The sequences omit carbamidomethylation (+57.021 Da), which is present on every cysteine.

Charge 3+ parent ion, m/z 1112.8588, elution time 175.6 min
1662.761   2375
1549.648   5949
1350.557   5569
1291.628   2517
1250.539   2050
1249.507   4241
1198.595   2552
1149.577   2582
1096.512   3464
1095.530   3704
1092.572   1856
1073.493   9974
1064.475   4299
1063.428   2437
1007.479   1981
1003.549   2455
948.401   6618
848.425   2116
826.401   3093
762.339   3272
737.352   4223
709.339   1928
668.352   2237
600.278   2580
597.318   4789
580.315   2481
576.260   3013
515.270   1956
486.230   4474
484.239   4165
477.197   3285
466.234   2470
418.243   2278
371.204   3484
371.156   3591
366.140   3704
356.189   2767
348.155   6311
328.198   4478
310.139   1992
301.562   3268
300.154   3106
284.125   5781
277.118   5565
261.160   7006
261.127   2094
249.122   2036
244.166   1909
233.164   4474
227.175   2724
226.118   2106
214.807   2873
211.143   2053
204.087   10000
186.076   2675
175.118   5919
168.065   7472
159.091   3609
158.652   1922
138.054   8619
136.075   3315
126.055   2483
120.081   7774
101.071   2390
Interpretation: unassigned
Neutral mass: 3335.555 Da

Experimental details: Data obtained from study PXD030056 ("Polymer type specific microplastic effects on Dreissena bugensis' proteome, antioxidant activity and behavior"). This sample is of Dreissena rostriformis bugensis origin. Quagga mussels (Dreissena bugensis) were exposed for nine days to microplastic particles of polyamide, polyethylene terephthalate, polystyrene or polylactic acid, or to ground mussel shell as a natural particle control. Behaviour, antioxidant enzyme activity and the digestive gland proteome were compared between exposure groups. Sample details: material: digestive gland. Peptides were generated by digestion with trypsin. Acquisition was done on Q Exactive HF-X.